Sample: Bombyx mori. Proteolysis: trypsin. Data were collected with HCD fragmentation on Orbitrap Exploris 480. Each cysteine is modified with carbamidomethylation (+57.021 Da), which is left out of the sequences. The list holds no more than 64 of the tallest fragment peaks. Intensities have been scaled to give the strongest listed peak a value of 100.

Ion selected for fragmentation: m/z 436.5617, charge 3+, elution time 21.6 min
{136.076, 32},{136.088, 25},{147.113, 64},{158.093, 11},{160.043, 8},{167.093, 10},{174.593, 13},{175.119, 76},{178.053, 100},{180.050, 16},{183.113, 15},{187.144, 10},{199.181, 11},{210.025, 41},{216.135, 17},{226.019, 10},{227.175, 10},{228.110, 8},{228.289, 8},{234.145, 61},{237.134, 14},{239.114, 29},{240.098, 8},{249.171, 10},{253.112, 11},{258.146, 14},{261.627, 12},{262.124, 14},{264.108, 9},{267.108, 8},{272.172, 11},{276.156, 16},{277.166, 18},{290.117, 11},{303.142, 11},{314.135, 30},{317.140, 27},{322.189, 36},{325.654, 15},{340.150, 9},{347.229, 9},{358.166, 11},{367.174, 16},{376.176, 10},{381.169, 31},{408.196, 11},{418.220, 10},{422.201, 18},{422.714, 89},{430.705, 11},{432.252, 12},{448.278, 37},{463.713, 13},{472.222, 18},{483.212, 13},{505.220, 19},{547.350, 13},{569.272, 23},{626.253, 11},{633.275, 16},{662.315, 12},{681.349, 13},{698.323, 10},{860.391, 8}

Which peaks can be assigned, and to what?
{"147.113": "y1", "234.145": "y2", "448.278": "y4", "381.169": "b6²⁺", "239.114": "b2", "317.140": "b5²⁺", "505.220": "b4", "472.222": "b8-H2O²⁺", "216.135": "y2-H2O", "633.275": "b5", "547.350": "y5", "358.166": "b3-H2O", "253.112": "b4²⁺", "430.705": "b7²⁺", "376.176": "b3", "347.229": "y3", "860.391": "b7"}

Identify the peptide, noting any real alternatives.
HTHEQQVTLSK
Confidence: 0.99

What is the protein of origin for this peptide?
Transcription termination factor 2 (A0A8R2M9A6), residues 919 to 929.

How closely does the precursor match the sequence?
The mass error is +0.2 ppm, as the calculated m/z is 436.5616.